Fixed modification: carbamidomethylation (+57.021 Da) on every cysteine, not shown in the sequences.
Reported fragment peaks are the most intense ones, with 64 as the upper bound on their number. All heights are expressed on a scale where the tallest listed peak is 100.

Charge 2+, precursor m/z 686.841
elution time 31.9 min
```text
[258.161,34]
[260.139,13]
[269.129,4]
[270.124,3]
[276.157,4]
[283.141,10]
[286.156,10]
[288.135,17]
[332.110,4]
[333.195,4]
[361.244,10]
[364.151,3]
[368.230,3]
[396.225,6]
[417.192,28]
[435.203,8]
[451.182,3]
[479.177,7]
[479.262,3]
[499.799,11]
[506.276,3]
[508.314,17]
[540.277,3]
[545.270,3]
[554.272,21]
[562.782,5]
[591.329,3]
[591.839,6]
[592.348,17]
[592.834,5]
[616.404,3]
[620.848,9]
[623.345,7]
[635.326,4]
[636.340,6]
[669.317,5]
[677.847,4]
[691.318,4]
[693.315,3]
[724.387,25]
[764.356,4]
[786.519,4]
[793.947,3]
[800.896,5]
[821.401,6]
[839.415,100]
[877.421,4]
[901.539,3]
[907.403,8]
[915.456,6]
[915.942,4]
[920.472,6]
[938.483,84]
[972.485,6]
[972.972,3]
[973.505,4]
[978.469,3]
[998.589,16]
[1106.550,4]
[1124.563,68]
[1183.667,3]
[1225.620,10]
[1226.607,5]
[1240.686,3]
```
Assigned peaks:
m/z 361.244: y3 +LTK
m/z 508.314: y4 +F
m/z 623.345: y5 +D
m/z 724.387: y6 +T
m/z 839.415: y7 +D
m/z 938.483: y8 +V
m/z 1124.563: y9 +W
m/z 562.782: y9^2
m/z 1225.620: y10 +T
m/z 435.203: b3 +FTW
m/z 821.401: y7-H2O
m/z 920.472: y8-H2O
m/z 1106.550: y9-H2O
m/z 554.272: y9-NH3^2
m/z 417.192: b3-H2O
m/z 258.161: int. WV-CO
m/z 260.139: int. TW-CO
m/z 270.124: int. TW-H2O
m/z 286.156: int. WV
m/z 288.135: int. TW
m/z 332.110: int. DTD
m/z 364.151: int. TDF
m/z 479.177: int. DTDF
Sequences that fit: {"FTWVDTDFLTK": "confident, 99%"}
Mods: none | Monoisotopic mass: 1371.6711 Da | Intensity explained: 70% | Cleavages seen: 8 of 10 | Observed mass: 1371.667 Da

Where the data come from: Source species: Myxococcus xanthus. The peptides come from proteins digested with trypsin. The instrument in this experiment was Orbitrap Exploris 480; ions were fragmented by HCD.